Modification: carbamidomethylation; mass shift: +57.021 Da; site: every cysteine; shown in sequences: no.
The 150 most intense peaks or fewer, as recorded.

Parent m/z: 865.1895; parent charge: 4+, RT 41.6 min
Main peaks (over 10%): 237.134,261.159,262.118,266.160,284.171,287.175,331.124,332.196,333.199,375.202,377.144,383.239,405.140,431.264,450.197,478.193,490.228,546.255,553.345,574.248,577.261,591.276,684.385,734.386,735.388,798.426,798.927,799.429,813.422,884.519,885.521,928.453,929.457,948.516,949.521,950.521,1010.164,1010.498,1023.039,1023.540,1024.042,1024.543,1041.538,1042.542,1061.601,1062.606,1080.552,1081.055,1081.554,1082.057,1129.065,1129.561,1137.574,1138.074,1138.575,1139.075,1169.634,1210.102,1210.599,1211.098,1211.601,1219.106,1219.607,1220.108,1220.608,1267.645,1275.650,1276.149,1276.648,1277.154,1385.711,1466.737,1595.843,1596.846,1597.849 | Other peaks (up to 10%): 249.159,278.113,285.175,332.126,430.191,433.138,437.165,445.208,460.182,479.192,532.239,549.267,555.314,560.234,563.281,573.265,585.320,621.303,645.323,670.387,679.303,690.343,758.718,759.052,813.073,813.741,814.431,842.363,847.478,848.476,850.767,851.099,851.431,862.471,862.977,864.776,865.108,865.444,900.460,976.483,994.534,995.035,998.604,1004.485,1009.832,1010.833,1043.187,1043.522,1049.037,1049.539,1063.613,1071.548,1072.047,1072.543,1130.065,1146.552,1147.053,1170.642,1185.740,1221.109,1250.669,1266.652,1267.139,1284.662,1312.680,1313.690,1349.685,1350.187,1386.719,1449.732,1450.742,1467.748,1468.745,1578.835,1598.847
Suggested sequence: AFIVTDNFLYNN(+0.98)GYTKPITDKLDEMGIVHK (fairly high, 95%)
Modified residues: deamidation on N12
Molecular formula: C158H241N37O48S
Monoisotopic mass: 3456.7275 Da
Error: +0.4 ppm
Explained intensity: 75%
Source protein: Aldehyde-alcohol dehydrogenase (Cthe_0423, A3DCI2)
Residues: 489-518
Taxon: Acetivibrio thermocellus
Observed mass: 3456.729 Da
What each peak is:
- 237.134: internal-VH
- 261.159: internal-FI
- 262.118: internal-NF
- 266.160: y2-18
- 278.113: internal-YN
- 284.171: y2
- 285.175: y2 isotope
- 331.124: internal-TDN
- 332.126: internal-TDN isotope
- 332.196: b3
- 333.199: b3 isotope
- 375.202: internal-NFL
- 377.144: internal-DNF
- 383.239: y3
- 430.191: internal-VTDN
- 431.264: b4
- 433.138: internal-DEMG
- 437.165: internal-N(+0.98)GYT
- 478.193: internal-TDNF
- 479.192: internal-TDNF isotope
- 490.228: internal-DNFL
- 553.345: y5
- 555.314: internal-PITDK
- 585.320: y10^2+
- 684.385: y6
- 758.718: y20^3+
- 759.052: y20^3+ isotope
- 798.426: y14^2+
- 798.927: y14^2+ isotope
- 799.429: y14^2+ 2nd isotope
- 813.073: y21^3+
- 813.422: y7
- 814.431: y7 isotope
- 850.767: y22^3+
- 851.099: y22^3+ isotope
- 851.431: y22^3+ 2nd isotope
- 862.471: y15^2+
- 862.977: y15^2+ isotope
- 928.453: y8
- 929.457: y8 isotope
- 994.534: y17^2+
- 995.035: y17^2+ isotope
- 1009.832: y26^3+
- 1010.164: y26^3+ isotope
- 1010.498: y26^3+ 2nd isotope
- 1010.833: y26^3+ 3rd isotope
- 1023.039: y18^2+
- 1023.540: y18^2+ isotope
- 1024.042: y18^2+ 2nd isotope
- 1024.543: y18^2+ 3rd isotope
- 1041.538: y9
- 1042.542: y9 isotope
- 1071.548: y19-18^2+
- 1072.047: y19-18^2+ isotope
- 1072.543: y19-18^2+ 2nd isotope
- 1080.552: y19^2+
- 1081.055: y19^2+ isotope
- 1081.554: y19^2+ 2nd isotope
- 1082.057: y19^2+ 3rd isotope
- 1129.065: y20-17^2+
- 1129.561: y20-17^2+ isotope
- 1130.065: y20-17^2+ 2nd isotope
- 1137.574: y20^2+
- 1138.074: y20^2+ isotope
- 1138.575: y20^2+ 2nd isotope
- 1139.075: y20^2+ 3rd isotope
- 1169.634: y10
- 1170.642: y10 isotope
- 1210.102: y21-18^2+
- 1210.599: y21-17^2+
- 1211.098: y21-17^2+ isotope
- 1211.601: y21-17^2+ 2nd isotope
- 1219.106: y21^2+
- 1219.607: y21^2+ isotope
- 1220.108: y21^2+ 2nd isotope
- 1220.608: y21^2+ 3rd isotope
- 1266.652: y11-18
- 1275.650: y22^2+
- 1276.149: y22^2+ isotope
- 1276.648: y22^2+ 2nd isotope
- 1277.154: y22^2+ 3rd isotope
- 1284.662: y11
- 1385.711: y12
- 1386.719: y12 isotope
- 1595.843: y14
- 1596.846: y14 isotope
- 1597.849: y14 2nd isotope
- 1598.847: y14 3rd isotope

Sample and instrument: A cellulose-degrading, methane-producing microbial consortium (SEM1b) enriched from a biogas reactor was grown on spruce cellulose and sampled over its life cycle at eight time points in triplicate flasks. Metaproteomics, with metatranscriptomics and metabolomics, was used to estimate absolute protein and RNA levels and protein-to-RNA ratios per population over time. Peptides were generated by digestion with trypsin. The mass spectrometer used was Q Exactive, with HCD as the fragmentation method.